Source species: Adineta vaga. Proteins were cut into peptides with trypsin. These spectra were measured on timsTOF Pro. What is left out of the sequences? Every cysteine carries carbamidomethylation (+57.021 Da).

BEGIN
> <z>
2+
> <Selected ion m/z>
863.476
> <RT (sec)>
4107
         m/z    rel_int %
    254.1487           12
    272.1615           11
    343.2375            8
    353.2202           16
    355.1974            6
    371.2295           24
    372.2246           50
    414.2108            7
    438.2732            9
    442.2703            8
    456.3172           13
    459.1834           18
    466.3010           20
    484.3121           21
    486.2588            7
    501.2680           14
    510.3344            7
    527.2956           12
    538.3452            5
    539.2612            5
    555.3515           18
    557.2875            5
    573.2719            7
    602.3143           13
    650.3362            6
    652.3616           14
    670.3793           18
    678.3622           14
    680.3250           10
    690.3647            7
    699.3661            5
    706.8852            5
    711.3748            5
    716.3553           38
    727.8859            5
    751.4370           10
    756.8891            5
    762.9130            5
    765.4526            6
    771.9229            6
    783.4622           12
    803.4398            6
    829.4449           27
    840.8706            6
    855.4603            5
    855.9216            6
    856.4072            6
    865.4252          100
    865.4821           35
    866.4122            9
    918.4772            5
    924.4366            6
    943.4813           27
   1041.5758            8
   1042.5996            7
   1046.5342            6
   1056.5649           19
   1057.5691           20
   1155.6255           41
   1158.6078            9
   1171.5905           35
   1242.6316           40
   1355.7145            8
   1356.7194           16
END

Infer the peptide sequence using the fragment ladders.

The 2+ precursor at m/z 863.476 corresponds to a neutral mass of 1724.937 Da.

We read the y series from the C-terminus, starting from water plus a proton (19.018):
y? 372.2246: +353.2068 = residues not identified by this step
y? 501.2680: +129.0434 = E
y? 602.3143: +101.0463 = T
y? 716.3553: +114.0410 = N
y? 829.4449: +113.0896 = L/I
y? 943.4813: +114.0364 = N
y? 1056.5649: +113.0836 = L/I
y? 1171.5905: +115.0256 = D
y? 1242.6316: +71.0411 = A
y? 1355.7145: +113.0829 = L/I
MH+ minus the last y ion: 370.23 = residues not identified by this step

b series (read from the N-terminus; start 1.007, a proton):
b? 272.1615: +271.1542 = residues not identified by this step
b? 371.2295: +99.0680 = V
b? 484.3121: +113.0826 = L/I
b? 555.3515: +71.0394 = A
b? 670.3793: +115.0278 = D
b? 783.4622: +113.0829 = L/I

Together the steps give [271.1542 Da]VLADLNLNTE[353.2068 Da], with each open stretch written as its mass. Leu and Ile weigh the same, so both are written L.

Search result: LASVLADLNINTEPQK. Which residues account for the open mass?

LAS accounts for the 271.1542 gap (calc. 271.153).
PQK accounts for the 353.2068 gap (calc. 353.206).
Whole peptide: calculated 1724.931 Da, measured 1724.937.

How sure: 99%
Fragment annotation: y3 +PQK 372.2246, y4 +E 501.2680, y5 +T 602.3143, y6 +N 716.3553, y7 +I 829.4449, y8 +N 943.4813, y9 +L 1056.5649, y10 +D 1171.5905, y11 +A 1242.6316, y12 +L 1355.7145, y12²⁺ 678.3622, y13²⁺ +V 727.8859, b3 +LAS 272.1615, b4 +V 371.2295, b5 +L 484.3121, b6 +A 555.3515, b7 +D 670.3793, b8 +L 783.4622, y3-NH3 355.1974, b3-H2O 254.1487, b4-H2O 353.2202, b5-H2O 466.3010, b7-H2O 652.3616, b8-H2O 765.4526, a5 456.3172, y9 iso1 1057.5691